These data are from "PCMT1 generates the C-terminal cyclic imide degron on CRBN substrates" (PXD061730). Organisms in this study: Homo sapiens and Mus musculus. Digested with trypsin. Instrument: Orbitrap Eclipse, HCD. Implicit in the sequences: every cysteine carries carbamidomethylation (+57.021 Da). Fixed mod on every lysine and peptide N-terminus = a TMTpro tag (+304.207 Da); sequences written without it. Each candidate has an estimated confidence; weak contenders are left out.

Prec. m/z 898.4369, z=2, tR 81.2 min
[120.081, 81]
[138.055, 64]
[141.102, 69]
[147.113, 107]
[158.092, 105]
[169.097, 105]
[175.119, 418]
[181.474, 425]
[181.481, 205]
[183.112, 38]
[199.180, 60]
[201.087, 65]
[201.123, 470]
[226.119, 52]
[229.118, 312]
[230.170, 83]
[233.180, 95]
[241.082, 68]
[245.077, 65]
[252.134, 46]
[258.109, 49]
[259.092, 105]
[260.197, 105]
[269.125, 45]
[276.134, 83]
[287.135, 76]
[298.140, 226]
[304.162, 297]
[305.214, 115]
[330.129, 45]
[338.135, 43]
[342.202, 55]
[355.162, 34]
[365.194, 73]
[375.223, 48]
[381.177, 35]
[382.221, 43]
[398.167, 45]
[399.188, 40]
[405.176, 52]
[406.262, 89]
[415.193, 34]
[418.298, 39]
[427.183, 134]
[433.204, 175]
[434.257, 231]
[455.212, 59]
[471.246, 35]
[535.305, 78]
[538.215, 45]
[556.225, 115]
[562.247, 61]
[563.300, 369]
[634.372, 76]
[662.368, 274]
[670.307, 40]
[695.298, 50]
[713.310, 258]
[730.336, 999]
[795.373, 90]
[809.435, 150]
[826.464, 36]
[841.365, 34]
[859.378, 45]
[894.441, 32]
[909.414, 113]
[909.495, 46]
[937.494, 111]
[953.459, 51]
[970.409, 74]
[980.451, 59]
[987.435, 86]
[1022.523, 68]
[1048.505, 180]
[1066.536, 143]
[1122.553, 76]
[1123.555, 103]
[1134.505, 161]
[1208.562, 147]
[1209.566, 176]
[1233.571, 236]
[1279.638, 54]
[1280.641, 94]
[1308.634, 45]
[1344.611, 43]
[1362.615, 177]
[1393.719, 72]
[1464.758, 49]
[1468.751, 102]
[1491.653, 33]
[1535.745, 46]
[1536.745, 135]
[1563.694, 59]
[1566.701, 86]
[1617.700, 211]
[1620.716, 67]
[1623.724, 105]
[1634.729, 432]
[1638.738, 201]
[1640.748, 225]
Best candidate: EEVFQEPAEEER
Confidence in the match: near certain, 99%
Formula: C71[13C]7H119N17[15N]2O29
Mass error: -0.2 ppm
Intensity explained: 57%
Bond coverage: 10 of 11
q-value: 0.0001
Peaks accounted for:
imm(F): 120.081
internal-PA-CO: 141.102
y_1-NH3: 158.092
internal-PA: 169.097
y_1: 175.119
internal-AE: 201.087
internal-EV-CO: 201.123
internal-EV: 229.118
internal-EE-H2O: 241.082
internal-QE: 258.109
internal-EE: 259.092
internal-FQ: 276.134
y_2-NH3: 287.135
internal-EPA: 298.140
y_2: 304.162
cleaved tag: 305.214
internal-AEE: 330.129
internal-QEP: 355.162
internal-FQE: 405.176
a_1: 406.262
y_3-H2O: 415.193
internal-EPAE: 427.183
y_3: 433.204
b_1: 434.257
a_2: 535.305
internal-PAEEE: 556.225
y_4: 562.247
b_2: 563.300
a_3: 634.372
b_3: 662.368
y_6-NH3: 713.310
y_6: 730.336
b_4: 809.435
y_7-H2O: 841.365
y_7: 859.378
a_5: 909.495
b_5: 937.494
y_8-NH3: 970.409
y_8: 987.435
b_6: 1066.536
y_9: 1134.505
y_10: 1233.571
y_11-H2O: 1344.611
y_11: 1362.615